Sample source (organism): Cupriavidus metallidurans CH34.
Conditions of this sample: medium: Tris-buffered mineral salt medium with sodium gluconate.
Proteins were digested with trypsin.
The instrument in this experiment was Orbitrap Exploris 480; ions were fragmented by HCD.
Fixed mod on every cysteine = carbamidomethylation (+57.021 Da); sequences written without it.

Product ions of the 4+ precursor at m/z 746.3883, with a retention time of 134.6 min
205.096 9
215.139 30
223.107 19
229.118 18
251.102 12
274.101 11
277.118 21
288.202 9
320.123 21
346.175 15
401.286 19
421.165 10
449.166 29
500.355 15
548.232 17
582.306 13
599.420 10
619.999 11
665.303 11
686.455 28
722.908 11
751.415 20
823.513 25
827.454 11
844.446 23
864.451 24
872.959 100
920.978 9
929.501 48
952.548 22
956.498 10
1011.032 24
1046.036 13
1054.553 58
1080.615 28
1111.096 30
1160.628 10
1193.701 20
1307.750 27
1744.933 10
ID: LTN(deam)GFEVISYIGGEGHNLQEHSVVLIR (prob. 95%)
PTMs: deamidation on N3 | Theoretical neutral mass: 2981.5247 Da | Cleavages seen: 20 of 26 | Observed mass: 2981.524 Da
Fragment matches: 288.20 (y2); 401.29 (y3); 500.36 (y4); 599.42 (y5); 686.46 (y6); 823.51 (y7); 952.55 (y8); 1080.62 (y9); 1193.70 (y10); 1307.75 (y11); 722.91 (y12 2+); 751.42 (y13 2+); 844.45 (y15 2+); 872.96 (y16 2+); 582.31 (y16 3+); 929.50 (y17 2+); 620.00 (y17 3+); 1011.03 (y18 2+); 1054.55 (y19 2+); 1111.10 (y20 2+); 1160.63 (y21 2+); 215.14 (b2); 864.45 (y16-NH3 2+); 920.98 (y17-NH3 2+); 1046.04 (y19-NH3 2+); 205.10 (internal GF); 223.11 (internal SY-CO); 229.12 (internal EV); 251.10 (internal SY); 274.10 (internal TN(deam)G); 277.12 (internal FE); 320.12 (internal N(deam)GF); 449.17 (internal N(deam)GFE)